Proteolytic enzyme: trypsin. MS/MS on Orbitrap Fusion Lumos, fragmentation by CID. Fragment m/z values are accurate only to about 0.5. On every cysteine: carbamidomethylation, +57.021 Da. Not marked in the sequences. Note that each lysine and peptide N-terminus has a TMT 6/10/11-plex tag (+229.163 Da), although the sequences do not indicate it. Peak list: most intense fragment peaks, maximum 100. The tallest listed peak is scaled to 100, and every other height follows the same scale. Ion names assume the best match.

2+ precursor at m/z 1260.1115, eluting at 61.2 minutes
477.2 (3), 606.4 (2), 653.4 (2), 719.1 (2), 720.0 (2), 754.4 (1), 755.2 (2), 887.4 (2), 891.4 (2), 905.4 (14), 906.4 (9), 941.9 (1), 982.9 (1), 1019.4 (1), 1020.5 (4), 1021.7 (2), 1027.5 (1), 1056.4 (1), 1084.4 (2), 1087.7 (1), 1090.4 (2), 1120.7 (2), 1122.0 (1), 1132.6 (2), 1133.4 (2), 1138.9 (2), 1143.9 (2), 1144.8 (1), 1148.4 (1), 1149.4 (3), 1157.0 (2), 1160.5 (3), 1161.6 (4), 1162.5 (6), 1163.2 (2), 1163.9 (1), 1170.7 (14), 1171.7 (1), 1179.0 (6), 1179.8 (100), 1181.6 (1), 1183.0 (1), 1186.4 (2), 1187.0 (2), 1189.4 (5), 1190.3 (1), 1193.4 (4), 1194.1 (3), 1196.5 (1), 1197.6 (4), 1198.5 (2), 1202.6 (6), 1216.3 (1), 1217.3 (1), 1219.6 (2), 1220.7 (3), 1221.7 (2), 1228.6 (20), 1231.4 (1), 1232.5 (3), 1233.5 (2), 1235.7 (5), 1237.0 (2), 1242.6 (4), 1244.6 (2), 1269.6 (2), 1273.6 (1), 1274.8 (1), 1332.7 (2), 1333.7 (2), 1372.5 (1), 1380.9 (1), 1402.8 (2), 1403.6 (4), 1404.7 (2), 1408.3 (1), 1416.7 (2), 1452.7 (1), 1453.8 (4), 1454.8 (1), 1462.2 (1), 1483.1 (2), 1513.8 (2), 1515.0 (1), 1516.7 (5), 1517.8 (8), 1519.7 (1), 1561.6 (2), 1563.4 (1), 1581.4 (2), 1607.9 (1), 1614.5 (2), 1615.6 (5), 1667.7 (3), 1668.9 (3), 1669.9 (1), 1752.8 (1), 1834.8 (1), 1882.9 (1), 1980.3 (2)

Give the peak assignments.
- 477.2: y2
- 606.4: y3
- 905.4: y6
- 906.4: y6 isotope
- 1020.5: y7
- 1021.7: y7 isotope
- 1160.5: y9-H3PO4
- 1170.7: y8-NH3
- 1171.7: y8-NH3 isotope
- 1402.8: y11-H3PO4
- 1516.7: b11-H3PO4
- 1667.7: y13-H3PO4
- 1668.9: y13-H3PO4 isotope

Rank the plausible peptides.
YM[+15.9949]LTHQELAS[+79.9663]DGEIETK (near certain)

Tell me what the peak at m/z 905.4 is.
The ion at m/z 905.4 is y6, corresponding to the last 6 residues (GEIETK), charge 1+.

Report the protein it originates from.
Kinesin-like protein KIF23 (KIF23, Q02241), residues 858 to 874.

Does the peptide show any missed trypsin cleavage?
No missed sites.

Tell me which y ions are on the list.
y2, y3, y6 and y7.